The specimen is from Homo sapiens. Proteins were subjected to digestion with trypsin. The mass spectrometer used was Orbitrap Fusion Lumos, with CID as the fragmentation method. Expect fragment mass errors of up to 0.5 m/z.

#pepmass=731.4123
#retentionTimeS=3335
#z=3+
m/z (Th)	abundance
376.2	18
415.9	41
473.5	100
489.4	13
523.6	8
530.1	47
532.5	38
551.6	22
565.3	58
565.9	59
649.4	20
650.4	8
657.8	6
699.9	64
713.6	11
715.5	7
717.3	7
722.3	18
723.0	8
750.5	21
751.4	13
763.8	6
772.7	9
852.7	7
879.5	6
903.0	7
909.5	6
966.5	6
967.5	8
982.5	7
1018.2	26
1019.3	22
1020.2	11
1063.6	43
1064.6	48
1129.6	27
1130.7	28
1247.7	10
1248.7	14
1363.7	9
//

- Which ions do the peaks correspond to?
  - y1, 376.2
- y2, 489.4
- y3, 649.4
- y4, 750.5
- y5, 879.5
- y6, 966.5
- y7, 1063.6
- y7++, 532.5
- y9, 1247.7
- b2, 715.5
- b3++, 415.9
- b4++, 473.5
- b5++, 530.1
- b6, 1129.6
- b6++, 565.3
- b8++, 657.8
- b9++, 722.3
- b10++, 772.7
- b11++, 852.7
- y3 13C, 650.4
- y4 13C, 751.4

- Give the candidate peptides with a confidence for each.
  [TMT6plex]-K[TMT6plex]QDDLAPSETC[Carbamidomethyl]LK[TMT6plex]
Estimated probability: 0.99

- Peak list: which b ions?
  b2, b3, b4, b5, b6, b8, b9, b10 and b11.

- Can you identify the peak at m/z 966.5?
  m/z 966.5 = y6; the last 6 residues (SETCLK), charge 1+.

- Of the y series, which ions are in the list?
  y1, y2, y3, y4, y5, y6, y7 and y9.